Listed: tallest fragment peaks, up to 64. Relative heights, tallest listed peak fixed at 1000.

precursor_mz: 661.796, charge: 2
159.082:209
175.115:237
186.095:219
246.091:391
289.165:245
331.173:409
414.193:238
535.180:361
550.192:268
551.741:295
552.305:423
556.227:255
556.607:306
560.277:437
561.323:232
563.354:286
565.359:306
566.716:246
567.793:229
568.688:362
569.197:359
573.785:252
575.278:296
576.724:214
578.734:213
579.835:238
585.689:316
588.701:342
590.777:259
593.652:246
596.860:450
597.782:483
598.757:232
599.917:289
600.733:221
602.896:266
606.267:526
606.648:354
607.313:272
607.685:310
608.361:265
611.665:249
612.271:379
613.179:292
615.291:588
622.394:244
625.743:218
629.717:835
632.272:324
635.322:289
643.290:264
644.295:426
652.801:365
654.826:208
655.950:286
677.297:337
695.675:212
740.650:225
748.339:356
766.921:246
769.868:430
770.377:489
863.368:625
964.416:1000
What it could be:
1) GMGLTDAAAMN[Deamidated]GGR	95%
Modified residues: deamidation on N11 | Formula: C51H87N17O20S2 | Theoretical neutral mass: 1321.5755 Da | Precursor neutral mass: 1321.577 Da | Stretches of unproven order: G1-G3, A9-N11, G12-R14
Peak assignments: 289.165 is y3 +GGR, 606.267 is y6 +AMN[Deamidated], 748.339 is y8 +AA, 863.368 is y9 +D, 964.416 is y10 +T, 246.091 is b3 +GMG

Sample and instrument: Species sampled: Toxoplasma gondii ME49. The sample: extract: streptavidin enrichment of biotinylated proteins, in-gel tryptic digest. The proteins underwent trypsin digestion.